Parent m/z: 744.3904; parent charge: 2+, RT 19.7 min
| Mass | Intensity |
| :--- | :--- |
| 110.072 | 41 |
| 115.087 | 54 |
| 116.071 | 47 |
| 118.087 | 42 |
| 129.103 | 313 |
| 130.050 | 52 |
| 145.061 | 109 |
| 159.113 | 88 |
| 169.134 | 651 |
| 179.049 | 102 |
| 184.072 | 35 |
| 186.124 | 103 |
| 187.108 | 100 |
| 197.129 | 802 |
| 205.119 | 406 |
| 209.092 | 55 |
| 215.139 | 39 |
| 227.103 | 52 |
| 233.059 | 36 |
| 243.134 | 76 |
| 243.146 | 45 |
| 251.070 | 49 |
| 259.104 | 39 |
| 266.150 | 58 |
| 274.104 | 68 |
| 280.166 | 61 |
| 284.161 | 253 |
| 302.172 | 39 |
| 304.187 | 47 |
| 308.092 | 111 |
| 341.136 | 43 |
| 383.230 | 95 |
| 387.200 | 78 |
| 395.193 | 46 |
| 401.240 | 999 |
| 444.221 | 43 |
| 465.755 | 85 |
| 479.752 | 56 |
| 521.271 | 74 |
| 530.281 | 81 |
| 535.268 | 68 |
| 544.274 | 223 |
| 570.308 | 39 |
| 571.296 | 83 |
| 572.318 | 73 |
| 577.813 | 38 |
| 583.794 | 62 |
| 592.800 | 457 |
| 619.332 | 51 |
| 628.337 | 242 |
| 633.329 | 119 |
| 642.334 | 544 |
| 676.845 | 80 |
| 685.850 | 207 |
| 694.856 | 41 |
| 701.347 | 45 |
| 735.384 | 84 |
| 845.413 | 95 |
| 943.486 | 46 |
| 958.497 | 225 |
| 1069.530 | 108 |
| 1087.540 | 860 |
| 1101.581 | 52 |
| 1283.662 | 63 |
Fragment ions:
m/z 118.087: y1
m/z 205.119: y2
m/z 304.187: y3
m/z 401.240: y4
m/z 530.281: y5
m/z 1101.581: y11
m/z 145.061: b2
m/z 259.104: b4
m/z 387.200: b5
m/z 444.221: b6
m/z 572.318: b7
m/z 845.413: b10
m/z 958.497: b11
m/z 479.752: b11++
m/z 1087.540: b12
m/z 544.274: b12++
m/z 592.800: b13++
m/z 1283.662: b14
m/z 642.334: b14++
m/z 685.850: b15++
m/z 187.108: y2-H2O
m/z 383.230: y4-H2O
m/z 184.072: b3-H2O
m/z 1069.530: b12-H2O
m/z 535.268: b12-H2O++
m/z 583.794: b13-H2O++
m/z 633.329: b14-H2O++
m/z 676.845: b15-H2O++
m/z 735.384: precursor-H2O++
m/z 169.134: PV-CO internal
m/z 186.124: GK internal
m/z 197.129: PV internal
m/z 209.092: EP-H2O internal
m/z 215.139: EI-CO internal
m/z 227.103: EP internal
m/z 243.134: EI internal
m/z 243.146: GGK internal
m/z 266.150: PVS-H2O internal
m/z 274.104: SGE internal
m/z 284.161: PVS internal
Interpretation: GSGGKGKSGEIEPVSV [0.99]
Molecular formula: C62H106N18O24
Precursor mass error: +2.4 ppm
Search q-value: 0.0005
Precursor neutral mass: 1486.766 Da
Order taken from the database: G1-S2, S8-E10

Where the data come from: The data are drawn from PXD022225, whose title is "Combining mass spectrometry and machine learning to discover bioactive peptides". This sample is of Mus musculus origin. Sample conditions: material: liver; strain: C57BL/KS; genotype: Lepr db/+; health: lean control; time: age 15 weeks. No protease was added before measurement. Peptide fragmentation: HCD.